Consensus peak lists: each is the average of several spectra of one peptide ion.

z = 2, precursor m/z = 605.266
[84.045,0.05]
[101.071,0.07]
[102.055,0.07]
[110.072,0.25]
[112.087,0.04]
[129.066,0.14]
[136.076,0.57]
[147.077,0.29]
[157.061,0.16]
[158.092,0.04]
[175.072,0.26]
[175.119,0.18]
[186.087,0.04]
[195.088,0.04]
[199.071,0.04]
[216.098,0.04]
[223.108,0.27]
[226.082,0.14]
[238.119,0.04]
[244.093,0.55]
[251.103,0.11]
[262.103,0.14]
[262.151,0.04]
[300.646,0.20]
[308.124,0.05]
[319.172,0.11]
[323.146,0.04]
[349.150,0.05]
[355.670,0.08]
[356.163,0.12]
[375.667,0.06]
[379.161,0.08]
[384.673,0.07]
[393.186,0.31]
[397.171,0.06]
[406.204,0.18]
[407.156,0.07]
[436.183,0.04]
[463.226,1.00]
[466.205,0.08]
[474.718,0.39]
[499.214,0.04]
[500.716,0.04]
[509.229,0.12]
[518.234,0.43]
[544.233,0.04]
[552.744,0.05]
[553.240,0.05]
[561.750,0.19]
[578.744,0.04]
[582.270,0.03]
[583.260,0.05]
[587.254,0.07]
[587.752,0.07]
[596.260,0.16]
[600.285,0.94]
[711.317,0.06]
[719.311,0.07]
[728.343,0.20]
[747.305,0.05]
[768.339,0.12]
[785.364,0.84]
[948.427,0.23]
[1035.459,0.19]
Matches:
- SSSYGQHGSGSR (high)
Modified residues: none; Calculated monoisotopic mass: 1208.5170 Da; Share of listed intensity explained: 91%; Protein match: Hornerin (HRNR, Q86YZ3); Protein's organism: Homo sapiens; Order not shown by the fragments: none
Explained peaks:
175.119,y1
262.151,y2
319.172,y3
406.204,y4
463.226,y5
600.285,y6
300.646,y6++
728.343,y7
785.364,y8
393.186,y8++
948.427,y9
474.718,y9++
1035.459,y10
518.234,y10++
561.750,y11++
175.072,b2
262.103,b3
747.305,b7
158.092,y1-NH3
582.270,y6-H2O
583.260,y6-NH3
711.317,y7-NH3
355.670,y7-H2O++
356.163,y7-NH3++
768.339,y8-NH3
384.673,y8-NH3++
466.205,y9-NH3++
509.229,y10-H2O++
552.744,y11-H2O++
553.240,y11-NH3++
157.061,b2-H2O
244.093,b3-H2O
407.156,b4-H2O
147.077,a2
719.311,a7
596.260,p-H2O++
186.087,int(GQ)
195.088,int(HG)
223.108,int(SY-CO)
251.103,int(SY)
308.124,int(SYG)
323.146,int(GQH)
349.150,int(YGQ)
436.183,int(SYGQ)
84.045,imm. Q-NH3
101.071,imm. Q
110.072,imm. H
112.087,imm. R-NH3
136.076,imm. Y

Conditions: This sample is of Homo sapiens origin. Fragmentation | HCD.